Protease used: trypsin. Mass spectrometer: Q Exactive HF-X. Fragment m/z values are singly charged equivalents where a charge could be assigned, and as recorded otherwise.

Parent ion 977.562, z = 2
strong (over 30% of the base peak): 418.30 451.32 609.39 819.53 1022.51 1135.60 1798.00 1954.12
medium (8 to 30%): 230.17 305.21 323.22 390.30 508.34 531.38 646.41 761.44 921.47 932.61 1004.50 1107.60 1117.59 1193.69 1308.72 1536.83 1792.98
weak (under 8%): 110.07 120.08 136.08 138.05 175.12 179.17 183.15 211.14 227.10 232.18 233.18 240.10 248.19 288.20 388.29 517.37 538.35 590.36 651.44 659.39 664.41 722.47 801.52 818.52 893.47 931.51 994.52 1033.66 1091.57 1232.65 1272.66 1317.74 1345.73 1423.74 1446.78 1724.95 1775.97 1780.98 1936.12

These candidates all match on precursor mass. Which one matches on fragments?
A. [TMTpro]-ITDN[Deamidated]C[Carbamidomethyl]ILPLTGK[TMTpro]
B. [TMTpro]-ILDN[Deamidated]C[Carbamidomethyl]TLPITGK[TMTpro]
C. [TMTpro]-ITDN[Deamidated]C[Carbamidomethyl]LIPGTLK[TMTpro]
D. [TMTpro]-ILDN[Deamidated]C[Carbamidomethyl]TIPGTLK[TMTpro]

[TMTpro]-ILDN[Deamidated]C[Carbamidomethyl]TLPITGK[TMTpro], option B. A count of matched b and y ions gives 13 for A, 21 for B, 9 for C and 17 for D.

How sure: 99%
Marked peaks:
ion	m/z
y1	451.32
y2	508.34
y3	609.39
y4	722.47
y5	819.53
y6	932.61
y7	1033.66
y8	1193.69
y9	1308.72
y10	1423.74
y11	1536.83
b1	418.30
b2	531.38
b3	646.41
b4	761.44
b5	921.47
b6	1022.51
b7	1135.60
b8	1232.65
b9	1345.73
b10	1446.78
y5-H2O	801.52
b6-H2O	1004.50
b7-H2O	1117.59
a1	390.30
a5	893.47
a6	994.52
a7	1107.60
a9	1317.74
precursor	1954.12
int(LP-CO)	183.15
int(LP)	211.14
intact tag	305.21